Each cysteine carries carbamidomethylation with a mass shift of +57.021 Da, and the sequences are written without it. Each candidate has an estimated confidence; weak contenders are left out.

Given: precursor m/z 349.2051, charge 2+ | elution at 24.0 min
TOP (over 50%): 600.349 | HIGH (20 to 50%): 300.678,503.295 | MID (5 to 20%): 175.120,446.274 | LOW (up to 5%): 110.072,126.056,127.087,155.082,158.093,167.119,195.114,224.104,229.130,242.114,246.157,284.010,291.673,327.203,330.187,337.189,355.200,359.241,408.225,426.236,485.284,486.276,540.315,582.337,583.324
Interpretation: PPGSLAR
Match confidence: 99%
Calculated monoisotopic mass: 696.3919 Da
Error: +5.4 ppm
Matched intensity: 94%
Protein: Stromal interaction molecule 2 (STIM2, Q9P246)
Protein positions: 502-508
Species: Homo sapiens
Observed mass: 696.396 Da
Residues the ladder does not order: none
Identified fragments: 175.120 -> y1, 246.157 -> y2, 359.241 -> y3, 446.274 -> y4, 503.295 -> y5, 600.349 -> y6, 300.678 -> y6^2, 195.114 -> b2, 158.093 -> y1-17, 229.130 -> y2-17, 485.284 -> y5-18, 582.337 -> y6-18, 583.324 -> y6-17, 291.673 -> y6-18^2, 167.119 -> a2, 127.087 -> int PG-28, 155.082 -> int PG, 224.104 -> int PGS-18, 242.114 -> int PGS, 355.200 -> int PGSL, 426.236 -> int PGSLA

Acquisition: Sample origin: Homo sapiens. For digestion, trypsin was used. Fragmentation method: HCD.